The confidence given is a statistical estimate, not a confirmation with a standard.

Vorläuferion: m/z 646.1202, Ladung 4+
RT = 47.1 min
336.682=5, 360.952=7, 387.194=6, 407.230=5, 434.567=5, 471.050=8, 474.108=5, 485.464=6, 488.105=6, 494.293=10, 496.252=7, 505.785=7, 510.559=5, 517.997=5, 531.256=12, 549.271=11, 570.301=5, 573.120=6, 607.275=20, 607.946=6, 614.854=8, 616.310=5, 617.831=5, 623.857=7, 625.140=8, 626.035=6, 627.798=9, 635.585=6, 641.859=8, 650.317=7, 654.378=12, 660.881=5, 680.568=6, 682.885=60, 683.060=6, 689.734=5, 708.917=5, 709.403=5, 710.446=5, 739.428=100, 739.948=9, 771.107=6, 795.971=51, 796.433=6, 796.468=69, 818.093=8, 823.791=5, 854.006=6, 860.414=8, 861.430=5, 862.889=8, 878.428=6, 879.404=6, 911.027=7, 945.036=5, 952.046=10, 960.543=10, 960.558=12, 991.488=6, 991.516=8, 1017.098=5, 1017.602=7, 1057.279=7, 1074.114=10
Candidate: LSAYGGITDIIIGMPHRGRLNLLT, probability 0.90
Formula: C115H193N33O32S | Precursor error: +11.9 ppm | Matched intensity: 55% | Bond coverage: 8 of 23 | Taxon: Mus musculus | Measured neutral mass: 2580.452 Da | Stretches of unproven order: L1-Y4, T8-D9, M14-T24
Peak identities: y13++ (739.428), y14++ M+1 (796.468), y12++ (682.885), y14++ (795.971), b6-H2O (531.256), y11++ (654.378), b6 (549.271), y17++ (960.543), y20++ (1074.114), y17-NH3++ (952.046), b10 (991.516), b9-H2O (860.414), precursor-NH3++++ (641.859), y18++ M+1 (1017.602), b9 (878.428), y18++ (1017.098)

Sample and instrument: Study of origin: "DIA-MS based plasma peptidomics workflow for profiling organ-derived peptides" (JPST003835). Taxonomy: Mus musculus. Sample conditions: material: liver; extract: endogenous peptide extract. Protease: none. Source instrument: timsTOF HT.